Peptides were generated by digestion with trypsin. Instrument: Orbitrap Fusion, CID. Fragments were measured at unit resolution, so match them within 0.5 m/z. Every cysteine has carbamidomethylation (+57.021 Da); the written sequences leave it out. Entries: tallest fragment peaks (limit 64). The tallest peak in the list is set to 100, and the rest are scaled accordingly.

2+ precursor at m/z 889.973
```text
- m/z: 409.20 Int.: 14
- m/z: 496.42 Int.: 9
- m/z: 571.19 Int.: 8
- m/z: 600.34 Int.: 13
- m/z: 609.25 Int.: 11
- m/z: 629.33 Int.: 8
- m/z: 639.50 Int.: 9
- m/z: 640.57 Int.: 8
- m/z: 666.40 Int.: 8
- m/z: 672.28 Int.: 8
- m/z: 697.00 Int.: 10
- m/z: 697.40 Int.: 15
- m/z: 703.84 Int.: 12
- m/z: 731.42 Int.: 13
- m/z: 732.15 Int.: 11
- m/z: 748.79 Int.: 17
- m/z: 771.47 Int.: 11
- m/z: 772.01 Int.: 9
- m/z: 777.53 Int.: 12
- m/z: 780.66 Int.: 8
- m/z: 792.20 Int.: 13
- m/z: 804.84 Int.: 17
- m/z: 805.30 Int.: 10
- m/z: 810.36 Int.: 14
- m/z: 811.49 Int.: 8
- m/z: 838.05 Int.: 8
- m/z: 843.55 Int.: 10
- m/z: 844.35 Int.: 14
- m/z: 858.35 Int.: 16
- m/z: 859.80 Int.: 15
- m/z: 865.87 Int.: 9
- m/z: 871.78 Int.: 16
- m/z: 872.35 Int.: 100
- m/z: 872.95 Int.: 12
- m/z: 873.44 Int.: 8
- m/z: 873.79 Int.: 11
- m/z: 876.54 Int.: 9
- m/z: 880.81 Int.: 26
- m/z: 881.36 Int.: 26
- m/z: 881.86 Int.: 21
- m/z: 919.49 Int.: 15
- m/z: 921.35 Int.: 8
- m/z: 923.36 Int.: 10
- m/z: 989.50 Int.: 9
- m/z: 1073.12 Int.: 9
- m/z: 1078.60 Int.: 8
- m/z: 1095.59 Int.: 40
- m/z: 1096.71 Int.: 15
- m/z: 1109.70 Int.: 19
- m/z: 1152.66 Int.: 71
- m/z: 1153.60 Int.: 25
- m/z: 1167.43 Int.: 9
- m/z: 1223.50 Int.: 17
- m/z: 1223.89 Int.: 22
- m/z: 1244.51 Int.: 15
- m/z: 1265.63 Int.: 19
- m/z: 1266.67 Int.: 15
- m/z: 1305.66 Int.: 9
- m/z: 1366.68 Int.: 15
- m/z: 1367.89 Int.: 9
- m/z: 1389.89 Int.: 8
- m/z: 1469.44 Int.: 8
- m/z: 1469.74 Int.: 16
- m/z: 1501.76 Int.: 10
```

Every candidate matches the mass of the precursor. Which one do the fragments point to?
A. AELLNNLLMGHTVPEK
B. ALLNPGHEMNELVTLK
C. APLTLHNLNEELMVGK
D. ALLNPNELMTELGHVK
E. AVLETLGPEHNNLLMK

Which one? E, AVLETLGPEHNNLLMK. The matched b and y ions number 2 for A, 2 for B, 3 for C, 2 for D and 8 for E.

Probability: 0.99
Assignments: y9 (1095.59) | y10 (1152.66) | y11 (1265.63) | y12 (1366.68) | b14 (1501.76) | y5-H2O (600.34) | y9-NH3 (1078.60) | b5-H2O (496.42) | b6-H2O (609.25) | b7-H2O (666.40) | b12-H2O(2+) (629.33) | y9 isotope (1096.71) | y10 isotope (1153.60) | y11 isotope (1266.67)